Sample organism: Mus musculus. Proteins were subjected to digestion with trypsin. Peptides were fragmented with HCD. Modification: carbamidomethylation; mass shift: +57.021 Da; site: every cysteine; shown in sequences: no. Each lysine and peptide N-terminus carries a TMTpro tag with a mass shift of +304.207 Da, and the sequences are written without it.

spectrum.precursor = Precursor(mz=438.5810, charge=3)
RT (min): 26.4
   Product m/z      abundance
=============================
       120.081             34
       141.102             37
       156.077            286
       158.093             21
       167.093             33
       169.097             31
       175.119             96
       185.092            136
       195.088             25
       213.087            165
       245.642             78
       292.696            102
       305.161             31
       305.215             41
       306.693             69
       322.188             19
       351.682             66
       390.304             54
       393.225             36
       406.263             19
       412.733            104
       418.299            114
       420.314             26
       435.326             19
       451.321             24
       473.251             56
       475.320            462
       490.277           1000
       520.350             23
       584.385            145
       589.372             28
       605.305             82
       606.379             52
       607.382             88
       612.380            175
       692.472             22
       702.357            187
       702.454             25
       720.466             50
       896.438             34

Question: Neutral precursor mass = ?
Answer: It comes to 1312.721 Da, via (m/z − 1.00728) × 3.

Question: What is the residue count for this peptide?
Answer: It contains 9 residues.

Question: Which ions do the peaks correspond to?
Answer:
- y1+, 175.119
- y2+, 322.188
- y3+, 393.225
- y4+, 490.277
- y4++, 245.642
- y5+, 605.305
- y6+, 702.357
- y6++, 351.682
- y8+, 896.438
- b1+, 418.299
- b2+, 475.320
- b3+, 612.380
- b3++, 306.693
- b5++, 412.733
- y1-NH3+, 158.093
- y2-NH3+, 305.161
- y4-NH3+, 473.251
- a1+, 390.304
- a3+, 584.385
- int(PA-CO), 141.102
- int(GH-CO), 167.093
- int(PA), 169.097
- int(PD-CO), 185.092
- int(GH), 195.088
- int(PD), 213.087
- Imm-F, 120.081
- tag ion, 305.215

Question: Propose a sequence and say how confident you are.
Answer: IGHPDPAFR
Conf.: 0.99